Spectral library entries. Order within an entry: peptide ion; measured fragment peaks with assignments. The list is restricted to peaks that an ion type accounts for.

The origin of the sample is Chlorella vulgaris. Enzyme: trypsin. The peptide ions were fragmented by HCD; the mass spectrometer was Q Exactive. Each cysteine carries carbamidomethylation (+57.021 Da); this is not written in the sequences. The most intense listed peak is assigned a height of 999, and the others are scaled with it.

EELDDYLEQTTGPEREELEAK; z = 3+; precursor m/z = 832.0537
peak 102.06 I=357 "a1"; peak 129.10 I=396 "y1-H2O"; peak 130.09 I=291 "y1-NH3"; peak 136.08 I=999 "imm. Y"; peak 147.11 I=444 "y1"; peak 200.14 I=140 "y2-H2O"; peak 201.12 I=228 "y2-NH3"; peak 218.15 I=791 "y2";
peak 229.12 I=290 "int LD"; peak 231.10 I=856 "a2"; peak 241.08 I=496 "b2-H2O"; peak 243.13 I=150 "int EL"; peak 259.09 I=898 "b2"; peak 284.12 I=369 "int GPE"; peak 329.18 I=161 "y3-H2O"; peak 344.14 I=634 "int LDD";
peak 347.19 I=172 "y3"; peak 354.17 I=364 "b3-H2O"; peak 394.12 I=247 "int DDY"; peak 460.28 I=155 "y4"; peak 469.19 I=184 "b4-H2O"; peak 507.21 I=162 "int LDDY"; peak 579.29 I=139 "y10(2+)"; peak 584.22 I=423 "b5-H2O";
peak 629.82 I=152 "y11(2+)"; peak 680.34 I=223 "y12(2+)"; peak 735.86 I=157 "y13-NH3(2+)"; peak 744.37 I=323 "y13(2+)"; peak 744.87 I=345 "y13(2+) isotope"; peak 799.89 I=219 "y14-H2O(2+)"; peak 800.39 I=283 "y14-NH3(2+)"; peak 808.89 I=657 "y14(2+)";
peak 865.44 I=696 "y15(2+)"; peak 946.96 I=442 "y16(2+)"; peak 1004.48 I=545 "y17(2+)"; peak 1061.99 I=576 "y18(2+)"; peak 1118.53 I=363 "y19(2+)"; peak 1157.57 I=175 "y10"; peak 1258.63 I=204 "y11"; peak 1359.68 I=196 "y12"
Probability: 99%

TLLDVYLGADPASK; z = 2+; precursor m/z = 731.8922
peak 129.10 I=474 "y1-H2O"; peak 130.09 I=95 "y1-NH3"; peak 136.08 I=762 "imm. Y"; peak 147.11 I=308 "y1"; peak 187.14 I=999 "a2"; peak 197.13 I=181 "b2-H2O"; peak 215.14 I=684 "b2"; peak 234.14 I=98 "y2";
peak 256.13 I=100 "int PAS"; peak 402.23 I=936 "y4"; peak 443.25 I=255 "b4"; peak 645.32 I=446 "y7"; peak 758.41 I=180 "y8"; peak 921.47 I=378 "y9"; peak 1020.53 I=88 "y10"; peak 1135.57 I=82 "y11";
peak 1248.64 I=150 "y12"
Probability: 99%